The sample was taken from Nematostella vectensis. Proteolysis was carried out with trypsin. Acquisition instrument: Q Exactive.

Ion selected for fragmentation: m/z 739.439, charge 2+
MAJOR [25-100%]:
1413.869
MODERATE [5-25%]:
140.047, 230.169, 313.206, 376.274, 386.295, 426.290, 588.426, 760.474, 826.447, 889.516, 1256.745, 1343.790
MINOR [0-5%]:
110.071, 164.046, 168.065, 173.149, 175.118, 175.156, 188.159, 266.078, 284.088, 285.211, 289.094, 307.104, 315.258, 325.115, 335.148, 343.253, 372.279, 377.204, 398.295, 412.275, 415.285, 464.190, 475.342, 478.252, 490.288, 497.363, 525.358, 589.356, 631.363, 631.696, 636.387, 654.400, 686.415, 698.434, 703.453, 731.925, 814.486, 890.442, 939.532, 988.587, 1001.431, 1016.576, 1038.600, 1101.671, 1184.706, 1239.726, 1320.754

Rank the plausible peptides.
(tmt)-M(ox)LVEGDIVK(tmt)
Conf.: confident

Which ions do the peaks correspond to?
230.169,tag ion
376.274,y1+
377.204,b1+
426.290,b2-CH4SO+
475.342,y2+
490.288,b2+
525.358,b3-CH4SO+
588.426,y3+
589.356,b3+
654.400,b4-CH4SO+
703.453,y4+
760.474,y5+
826.447,b6-CH4SO+
889.516,y6+
890.442,b6+
939.532,b7-CH4SO+
988.587,y7+
1038.600,b8-CH4SO+
1101.671,y8+

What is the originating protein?
Gamma-glutamyltransferase (NEMVEDRAFT_v1g100407, A7S179), residues 193 to 201.